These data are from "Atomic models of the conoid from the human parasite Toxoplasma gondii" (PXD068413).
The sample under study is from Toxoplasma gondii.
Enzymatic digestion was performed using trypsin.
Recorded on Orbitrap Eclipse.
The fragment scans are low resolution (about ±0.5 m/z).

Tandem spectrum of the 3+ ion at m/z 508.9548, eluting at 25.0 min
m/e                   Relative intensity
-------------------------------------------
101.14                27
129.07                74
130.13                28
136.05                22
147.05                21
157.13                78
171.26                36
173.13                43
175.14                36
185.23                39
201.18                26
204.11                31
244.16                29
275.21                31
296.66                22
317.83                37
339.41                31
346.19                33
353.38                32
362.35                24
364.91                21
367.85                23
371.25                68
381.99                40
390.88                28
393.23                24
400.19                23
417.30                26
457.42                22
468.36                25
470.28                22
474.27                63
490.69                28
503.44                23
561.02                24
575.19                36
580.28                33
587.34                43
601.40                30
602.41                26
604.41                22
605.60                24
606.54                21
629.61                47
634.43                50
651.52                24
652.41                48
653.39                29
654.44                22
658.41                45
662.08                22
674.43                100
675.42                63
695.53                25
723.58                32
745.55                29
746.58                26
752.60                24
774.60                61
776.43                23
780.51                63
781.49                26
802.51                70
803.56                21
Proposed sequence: TRLPPSAGASIQAAGK, probability 99%
PTMs: none | Precursor error: +0.4 ppm | Stretches of unproven order: T1-L3, P5-S6
Peak labels:
* 147.05 = y1
* 204.11 = y2
* 275.21 = y3
* 346.19 = y4
* 474.27 = y5
* 587.34 = y6
* 674.43 = y7
* 745.55 = y8
* 802.51 = y9
* 371.25 = b3
* 468.36 = b4
* 652.41 = b6
* 723.58 = b7
* 362.35 = b7++
* 780.51 = b8
* 390.88 = b8++
* 417.30 = b9-H2O++
* 634.43 = y14++ or b6-H2O
* 781.49 = b8 isotope
* 803.56 = y9 isotope